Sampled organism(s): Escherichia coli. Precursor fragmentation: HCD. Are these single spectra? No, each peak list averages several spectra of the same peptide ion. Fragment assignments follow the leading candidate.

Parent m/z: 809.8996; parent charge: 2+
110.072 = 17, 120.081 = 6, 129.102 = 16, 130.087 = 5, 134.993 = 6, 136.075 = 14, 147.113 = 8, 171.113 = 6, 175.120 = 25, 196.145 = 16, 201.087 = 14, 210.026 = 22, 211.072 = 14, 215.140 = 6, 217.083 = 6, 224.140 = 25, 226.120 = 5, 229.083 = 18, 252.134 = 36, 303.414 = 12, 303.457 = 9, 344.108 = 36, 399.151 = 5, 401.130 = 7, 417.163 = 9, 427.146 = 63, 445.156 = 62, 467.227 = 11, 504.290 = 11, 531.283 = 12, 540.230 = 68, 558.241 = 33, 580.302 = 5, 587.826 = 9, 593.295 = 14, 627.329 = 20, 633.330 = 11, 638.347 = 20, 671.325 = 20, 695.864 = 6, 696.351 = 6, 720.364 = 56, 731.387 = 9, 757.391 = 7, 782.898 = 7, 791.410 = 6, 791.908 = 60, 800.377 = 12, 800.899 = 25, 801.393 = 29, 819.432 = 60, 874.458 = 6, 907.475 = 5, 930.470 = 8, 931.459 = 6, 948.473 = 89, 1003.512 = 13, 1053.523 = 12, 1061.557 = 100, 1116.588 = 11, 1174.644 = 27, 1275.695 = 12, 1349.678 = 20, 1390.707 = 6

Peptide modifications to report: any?
Yes. To report: acetylation on the N-terminus.

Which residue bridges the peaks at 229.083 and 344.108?
The match is aspartate (D): gap 115.025, residue mass 115.027.

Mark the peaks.
y1 +R = 175.120, y4 +NSK = 504.290, y5 +E = 633.330, y6 +S = 720.364, y7 +V = 819.432, y8 +E = 948.473, y9 +L = 1061.557, y9 2+ = 531.283, y10 +L = 1174.644, y10 2+ = 587.826, y11 +T = 1275.695, y11 2+ = 638.347, y12 +D = 1390.707, y12 2+ = 695.864, y13 2+ +A = 731.387, b2 +[+42.0106]-DA = 229.083, b3 +D = 344.108, b4 +T = 445.156, b5 +L = 558.241, b6 +L = 671.325, b7 +E = 800.377, y8-H2O = 930.470, y8-NH3 = 931.459, b2-H2O = 211.072, b4-H2O = 427.146, b5-H2O = 540.230, a2 = 201.087, a4 = 417.163, prec-H2O 2+ = 800.899, prec-NH3 2+ = 801.393, internal TL = 215.140, internal DT = 217.083

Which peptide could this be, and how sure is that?
[+42.0106]-DADTLLEVSENSKR, 99%

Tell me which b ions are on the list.
b2, b3, b4, b5, b6 and b7.

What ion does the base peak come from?
Assignment for m/z 1061.557: y9, i.e. the last 9 residues (LEVSENSKR), charge 1+.

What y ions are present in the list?
y1, y4, y5, y6, y7, y8, y9, y10, y11, y12 and y13.